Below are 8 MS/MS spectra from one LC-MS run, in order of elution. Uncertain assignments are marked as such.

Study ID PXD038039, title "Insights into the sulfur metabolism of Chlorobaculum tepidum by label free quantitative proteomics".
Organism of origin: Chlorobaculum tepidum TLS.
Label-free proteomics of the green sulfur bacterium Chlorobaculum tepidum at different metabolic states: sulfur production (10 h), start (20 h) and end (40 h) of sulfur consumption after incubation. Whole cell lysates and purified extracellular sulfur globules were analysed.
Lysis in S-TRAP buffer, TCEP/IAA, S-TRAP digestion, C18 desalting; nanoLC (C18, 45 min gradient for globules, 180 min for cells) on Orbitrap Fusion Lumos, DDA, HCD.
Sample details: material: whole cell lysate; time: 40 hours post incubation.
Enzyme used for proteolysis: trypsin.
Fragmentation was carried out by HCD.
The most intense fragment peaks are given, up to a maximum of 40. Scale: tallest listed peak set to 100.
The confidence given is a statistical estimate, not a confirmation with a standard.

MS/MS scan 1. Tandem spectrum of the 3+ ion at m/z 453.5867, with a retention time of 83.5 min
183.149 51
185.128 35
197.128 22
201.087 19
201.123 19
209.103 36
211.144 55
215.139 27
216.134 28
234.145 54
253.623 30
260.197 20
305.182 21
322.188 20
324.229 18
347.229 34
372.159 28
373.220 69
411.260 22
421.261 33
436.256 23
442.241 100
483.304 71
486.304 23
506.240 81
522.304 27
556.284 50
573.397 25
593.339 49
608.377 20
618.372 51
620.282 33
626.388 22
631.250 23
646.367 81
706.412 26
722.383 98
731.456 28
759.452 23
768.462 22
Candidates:
1. SKPIISINPSM[+15.9949]R (75%)
Annotated peaks: 442.24 -> y4-CH4SO; 506.24 -> y4; 556.28 -> y5-CH4SO; 620.28 -> y5; 253.62 -> y4 2+; 216.13 -> b2; 626.39 -> b6; 305.18 -> b6-NH3 2+; 608.38 -> b6-H2O

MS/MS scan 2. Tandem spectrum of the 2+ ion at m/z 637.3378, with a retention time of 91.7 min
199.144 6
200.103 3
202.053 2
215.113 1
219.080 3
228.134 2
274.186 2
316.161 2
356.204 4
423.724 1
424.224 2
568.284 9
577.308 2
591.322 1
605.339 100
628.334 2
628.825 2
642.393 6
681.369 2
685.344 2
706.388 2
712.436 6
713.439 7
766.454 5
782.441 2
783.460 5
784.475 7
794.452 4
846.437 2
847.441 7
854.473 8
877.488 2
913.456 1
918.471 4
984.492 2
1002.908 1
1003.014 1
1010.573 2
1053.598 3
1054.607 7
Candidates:
1. AQRPDLIM[+15.9949]TGR (85%)
Chemical formula: C52H92N18O17S
Theoretical neutral mass: 1272.6609 Da
Share of listed intensity explained: 67%
From protein: Glutamine synthetase (glnA, Q8KCK4)
Annotated peaks: 605.34 -> precursor-CH4SO 2+; 568.28 -> b5; 854.47 -> y8-CH4SO; 642.39 -> y6-CH4SO; 766.45 -> a7; 794.45 -> b7; 918.47 -> y8; 356.20 -> b3; 200.10 -> b2; 706.39 -> y6; 681.37 -> b6; 1010.57 -> y9-CH4SO; 628.33 -> precursor-H2O 2+; 877.49 -> b8-CH4SO; 628.83 -> precursor-NH3 2+; 316.16 -> y3-NH3; 215.11 -> y2-NH3

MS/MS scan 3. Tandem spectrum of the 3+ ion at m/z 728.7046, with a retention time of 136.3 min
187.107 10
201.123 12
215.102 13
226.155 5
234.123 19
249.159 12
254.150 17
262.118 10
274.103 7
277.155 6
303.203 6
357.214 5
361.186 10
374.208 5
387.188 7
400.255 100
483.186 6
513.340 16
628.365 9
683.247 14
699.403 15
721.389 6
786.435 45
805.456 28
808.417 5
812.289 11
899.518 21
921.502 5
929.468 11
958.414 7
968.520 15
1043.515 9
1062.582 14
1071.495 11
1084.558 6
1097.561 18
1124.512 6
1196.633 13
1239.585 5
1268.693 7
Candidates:
1. VDISEDEKAIYLSADIPGVK, carrying a sodium ion in place of a proton (+21.982 Da) at an undetermined site (40%)
Annotated peaks: 400.26 -> y4; 254.15 -> PGV internal; 513.34 -> y5; 215.10 -> b2; 187.11 -> a2; 1268.69 -> y12; 1084.56 -> y10; 721.39 -> y7; 303.20 -> y3; 808.42 -> y8; 921.50 -> y9

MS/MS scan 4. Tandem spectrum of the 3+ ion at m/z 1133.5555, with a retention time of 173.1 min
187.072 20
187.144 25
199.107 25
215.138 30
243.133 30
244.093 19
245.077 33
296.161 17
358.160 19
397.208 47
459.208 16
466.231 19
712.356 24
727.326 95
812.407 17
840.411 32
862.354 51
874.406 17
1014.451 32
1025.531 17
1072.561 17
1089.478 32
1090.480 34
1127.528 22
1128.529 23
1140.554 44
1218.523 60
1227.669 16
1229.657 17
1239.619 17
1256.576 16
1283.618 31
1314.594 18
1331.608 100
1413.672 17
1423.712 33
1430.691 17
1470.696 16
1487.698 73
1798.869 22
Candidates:
1. [-18.0106]-ELATSNEIKGDVTTLEDLGVIENLREQEDEG (30%)
Annotated peaks: 1331.61 -> y11; 727.33 -> b7; 1487.70 -> y13; 1218.52 -> y10; 862.35 -> y7; 397.21 -> b4; 1140.55 -> b11; 1090.48 -> y9 isotope; 245.08 -> ED internal; 1423.71 -> b14-H2O; 1089.48 -> y9; 840.41 -> b8; 215.14 -> TL internal; 243.13 -> EI internal; 187.14 -> TL-CO internal; 712.36 -> b14-H2O 2+; 1798.87 -> b17; 187.07 -> y2-H2O; 466.23 -> b5-H2O; 358.16 -> LED internal; 244.09 -> NE internal; 296.16 -> b3; 1239.62 -> b12; 1025.53 -> b10; 459.21 -> TLED internal

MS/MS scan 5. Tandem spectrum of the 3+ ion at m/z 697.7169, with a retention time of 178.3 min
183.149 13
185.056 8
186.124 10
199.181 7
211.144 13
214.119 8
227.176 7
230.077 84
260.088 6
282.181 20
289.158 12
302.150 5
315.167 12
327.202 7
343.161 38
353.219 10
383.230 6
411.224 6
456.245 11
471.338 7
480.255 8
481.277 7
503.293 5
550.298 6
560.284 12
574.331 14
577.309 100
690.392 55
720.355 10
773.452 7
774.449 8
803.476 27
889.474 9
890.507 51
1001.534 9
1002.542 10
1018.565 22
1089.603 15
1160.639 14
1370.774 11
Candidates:
1. N[+0.9840]NIIYTPLAAQSILPGFTR via the M+1 peak (45%)
2. NN[+0.9840]IIYTPLAAQSILPGFTR via the M+1 peak (45%)
From protein: Branched-chain-amino-acid aminotransferase (ilvE, Q8KC21)
Annotated peaks, taking the likeliest candidate: 577.31 -> y5; 230.08 -> b2; 690.39 -> y6; 890.51 -> y8; 343.16 -> b3; 803.48 -> y7; 1018.57 -> y9; 282.18 -> PLA internal; 1089.60 -> y10; 1160.64 -> y11; 211.14 -> PL internal; 183.15 -> PL-CO internal; 560.28 -> y5-NH3; 289.16 -> y5 2+; 315.17 -> a3; 456.25 -> b4; 1370.77 -> y13; 720.36 -> b6; 1002.54 -> b9 isotope; 353.22 -> PLAA internal; 1001.53 -> b9; 480.26 -> y4; 227.18 -> II internal; 481.28 -> PLAAQ internal; 199.18 -> II-CO internal; 383.23 -> TPLA internal; 302.15 -> PGF internal

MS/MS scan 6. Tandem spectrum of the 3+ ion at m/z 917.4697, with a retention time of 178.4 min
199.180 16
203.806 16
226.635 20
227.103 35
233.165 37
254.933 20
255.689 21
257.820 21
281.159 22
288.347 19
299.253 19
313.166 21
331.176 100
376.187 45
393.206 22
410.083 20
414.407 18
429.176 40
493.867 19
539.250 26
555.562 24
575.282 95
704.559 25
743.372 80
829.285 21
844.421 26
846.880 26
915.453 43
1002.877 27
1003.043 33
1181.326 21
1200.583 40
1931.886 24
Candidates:
1. LFDYINETGSLALIGEVATPAPEW[+15.9949]K (40%)
Annotated peaks: 331.18 -> y2-H2O; 575.28 -> y4; 743.37 -> y6; 376.19 -> b3; 915.45 -> y8; 1200.58 -> y11; 429.18 -> PEW[+15.9949] internal; 233.17 -> a2; 844.42 -> y7; 539.25 -> b4

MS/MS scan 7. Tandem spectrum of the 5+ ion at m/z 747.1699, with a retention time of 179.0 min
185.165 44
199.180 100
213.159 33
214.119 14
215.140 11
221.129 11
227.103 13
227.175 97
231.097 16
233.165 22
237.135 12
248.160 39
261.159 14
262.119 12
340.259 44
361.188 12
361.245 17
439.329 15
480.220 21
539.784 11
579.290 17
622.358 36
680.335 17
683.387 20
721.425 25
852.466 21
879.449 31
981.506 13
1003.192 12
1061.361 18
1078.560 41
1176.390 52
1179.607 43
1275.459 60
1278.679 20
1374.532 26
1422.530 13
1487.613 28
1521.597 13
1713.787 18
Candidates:
1. LIIVVDDEDREDEGDFIAAAEHVTPEMVNFITK via the M+1 peak (90%)
Chemical formula: C164H256N40O57S
Theoretical neutral mass: 3729.8084 Da
Share of listed intensity explained: 70%
From protein: Riboflavin biosynthesis protein RibBA (ribBA, Q8KC35)
Annotated peaks: 199.18 -> a2; 227.18 -> b2; 185.17 -> IV-CO internal; 340.26 -> b3; 1179.61 -> y10; 1078.56 -> y9; 248.16 -> y2; 622.36 -> y5; 213.16 -> IV internal; 879.45 -> y16 2+; 721.43 -> y6; 233.17 -> FI-CO internal; 852.47 -> y7; 1278.68 -> y11; 1713.79 -> b15; 361.25 -> y3; 439.33 -> b4; 214.12 -> VN internal; 261.16 -> FI internal; 227.10 -> PE internal; 981.51 -> y8; 262.12 -> NF internal; 237.14 -> HV internal; 361.19 -> VNF internal; 215.14 -> IT internal; 539.78 -> y9 2+

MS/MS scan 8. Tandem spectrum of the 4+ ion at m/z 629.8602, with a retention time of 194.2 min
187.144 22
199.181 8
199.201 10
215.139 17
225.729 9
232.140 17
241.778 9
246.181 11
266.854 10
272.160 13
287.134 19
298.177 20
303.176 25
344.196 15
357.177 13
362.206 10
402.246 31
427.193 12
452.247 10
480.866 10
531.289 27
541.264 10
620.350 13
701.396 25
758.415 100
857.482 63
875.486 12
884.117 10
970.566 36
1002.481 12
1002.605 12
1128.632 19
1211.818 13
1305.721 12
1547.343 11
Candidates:
1. LTFLAESLLLTGQSAIVGGLEVAGR via the M+1 peak (99%)
Chemical formula: C113H191N29O35
Theoretical neutral mass: 2514.4057 Da
Share of listed intensity explained: 70%
From protein: Chlorosome protein C (csmC, Q46367)
Annotated peaks: 758.42 -> y8; 857.48 -> y9; 970.57 -> y10; 402.25 -> y4; 531.29 -> y5; 701.40 -> y7; 303.18 -> y3; 187.14 -> a2; 1128.63 -> y12; 287.13 -> TGQ internal; 215.14 -> b2; 232.14 -> y2; 344.20 -> b3-H2O; 357.18 -> GGLE internal; 272.16 -> LTG internal; 875.49 -> b8; 362.21 -> b3